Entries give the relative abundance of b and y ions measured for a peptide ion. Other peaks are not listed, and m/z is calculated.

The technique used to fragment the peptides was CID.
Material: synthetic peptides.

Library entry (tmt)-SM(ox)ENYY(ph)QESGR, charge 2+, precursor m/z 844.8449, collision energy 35
* 317.202,270 b1
* 319.172,639 y3
* 448.215,150 y4
* 464.238,150 b2
* 548.708,30 y8^2+
* 576.274,200 y5
* 593.280,370 b3
* 613.230,10 y9^2+
* 686.747,20 y10^2+
* 707.323,240 b4
* 819.303,350 y6
* 870.386,260 b5
* 982.367,440 y7
* 1096.410,999 y8
* 1113.416,240 b6
* 1225.452,210 y9
* 1241.475,180 b7
* 1370.517,589 b8
* 1372.488,180 y10
* 1457.549,40 b9
* 1514.571,130 b10

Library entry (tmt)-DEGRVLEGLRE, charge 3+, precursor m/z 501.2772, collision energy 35
* 344.185,275 b4^2+
* 345.197,575 b1
* 393.719,50 b5^2+
* 450.261,375 b6^2+
* 474.240,949 b2
* 486.285,50 y8^2+
* 514.782,999 b7^2+
* 531.261,50 b3
* 543.293,175 b8^2+
* 579.317,500 y10^2+
* 599.835,325 b9^2+
* 603.310,225 y5
* 716.394,150 y6
* 815.462,150 y7

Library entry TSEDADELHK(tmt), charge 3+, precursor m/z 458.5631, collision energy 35
* 189.087,130 b2
* 257.171,20 y2^2+
* 313.713,60 y3^2+
* 318.130,10 b3
* 376.276,20 y1
* 378.234,60 y4^2+
* 433.157,30 b4
* 435.748,70 y5^2+
* 471.266,120 y6^2+
* 513.335,20 y2
* 528.780,410 y7^2+
* 593.301,999 y8^2+
* 636.817,250 y9^2+

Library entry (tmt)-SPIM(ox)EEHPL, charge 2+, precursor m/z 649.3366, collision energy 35
* 229.155,300 y2
* 248.132,40 y4^2+
* 317.202,70 b1
* 366.214,50 y3
* 491.239,10 y8^2+
* 495.256,80 y4
* 527.339,110 b3
* 535.263,999 b7^2+
* 583.789,160 b8^2+
* 624.299,50 y5
* 674.374,80 b4
* 771.334,20 y6
* 803.417,230 b5
* 932.460,599 b6
* 981.471,70 y8
* 1069.519,480 b7